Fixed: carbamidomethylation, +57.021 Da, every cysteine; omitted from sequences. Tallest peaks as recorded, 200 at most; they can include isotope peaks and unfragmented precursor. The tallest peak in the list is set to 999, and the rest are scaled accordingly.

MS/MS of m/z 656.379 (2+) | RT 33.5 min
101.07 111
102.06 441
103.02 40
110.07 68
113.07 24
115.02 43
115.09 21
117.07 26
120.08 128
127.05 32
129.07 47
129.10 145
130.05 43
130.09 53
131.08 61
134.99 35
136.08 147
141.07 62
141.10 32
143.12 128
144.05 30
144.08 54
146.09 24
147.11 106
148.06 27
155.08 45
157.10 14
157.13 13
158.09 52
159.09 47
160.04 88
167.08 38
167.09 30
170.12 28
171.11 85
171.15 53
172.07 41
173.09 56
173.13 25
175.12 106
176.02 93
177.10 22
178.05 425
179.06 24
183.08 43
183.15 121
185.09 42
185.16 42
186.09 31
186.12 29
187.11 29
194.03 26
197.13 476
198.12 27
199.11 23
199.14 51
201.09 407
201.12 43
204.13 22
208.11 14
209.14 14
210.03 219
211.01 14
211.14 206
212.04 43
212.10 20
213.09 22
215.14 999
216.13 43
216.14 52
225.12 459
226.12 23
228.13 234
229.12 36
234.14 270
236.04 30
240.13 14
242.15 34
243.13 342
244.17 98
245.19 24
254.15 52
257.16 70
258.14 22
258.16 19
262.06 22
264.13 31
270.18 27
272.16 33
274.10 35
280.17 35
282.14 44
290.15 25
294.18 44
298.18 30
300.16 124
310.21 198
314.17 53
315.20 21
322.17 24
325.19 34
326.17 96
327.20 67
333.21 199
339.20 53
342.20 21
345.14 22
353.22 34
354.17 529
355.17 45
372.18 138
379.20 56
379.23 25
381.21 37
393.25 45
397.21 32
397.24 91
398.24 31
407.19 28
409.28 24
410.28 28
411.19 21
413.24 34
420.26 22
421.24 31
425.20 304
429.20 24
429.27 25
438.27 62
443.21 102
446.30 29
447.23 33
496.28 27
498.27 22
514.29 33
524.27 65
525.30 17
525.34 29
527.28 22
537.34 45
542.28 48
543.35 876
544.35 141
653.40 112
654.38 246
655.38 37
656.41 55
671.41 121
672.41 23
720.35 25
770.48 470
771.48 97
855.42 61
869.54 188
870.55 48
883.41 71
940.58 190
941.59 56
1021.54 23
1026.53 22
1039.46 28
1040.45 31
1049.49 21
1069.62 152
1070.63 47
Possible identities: {"ELEAVVQPIVSK": 0.99}
Mods: none
Calculated monoisotopic mass: 1310.7446 Da
Share of listed intensity explained: 67%
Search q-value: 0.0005
Fragment assignments: 147.11 [y1 +K], 234.14 [y2 +S], 333.21 [y3 +V], 446.30 [y4 +I], 543.35 [y5 +P], 671.41 [y6 +Q], 770.48 [y7 +V], 869.54 [y8 +V], 940.58 [y9 +A], 1069.62 [y10 +E], 243.13 [b2 +EL], 372.18 [b3 +E], 443.21 [b4 +A], 542.28 [b5 +V], 129.10 [y1-H2O], 130.09 [y1-NH3], 216.13 [y2-H2O], 315.20 [y3-H2O], 429.27 [y4-NH3], 525.34 [y5-H2O], 653.40 [y6-H2O], 654.38 [y6-NH3], 327.20 [y6-H2O^2], 225.12 [b2-H2O], 354.17 [b3-H2O], 425.20 [b4-H2O], 524.27 [b5-H2O], 102.06 [a1], 215.14 [a2], 514.29 [a5], 143.12 [int AV-CO], 171.11 [int AV], 171.15 [int VV-CO], 173.09 [int EA-CO], 183.08 [int EA-H2O], 183.15 [int PI-CO], 187.11 [int VS], 198.12 [int QP-CO], 199.14 [int VV], 201.09 [int EA], 211.14 [int PI], 226.12 [int QP], 228.13 [int VQ], 270.18 [int AVV], 282.14 [int EAV-H2O], 300.16 [int EAV], 310.21 [int PIV], 314.17 [int LEA], 325.19 [int VQP], 339.20 [int QPI], 397.24 [int PIVS], 398.24 [int AVVQ], 413.24 [int LEAV], 438.27 [int VQPI], 101.07 [imm Q], 216.14 [a2 iso1], 355.17 [b3-H2O iso1], 544.35 [y5 iso1], 655.38 [y6-NH3 iso1], 672.41 [y6 iso1], 771.48 [y7 iso1], 870.55 [y8 iso1], 941.59 [y9 iso1], 1070.63 [y10 iso1]

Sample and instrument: Source organism: Macrostomum lignano. Digestion: trypsin. The instrument in this experiment was Q Exactive; ions were fragmented by HCD.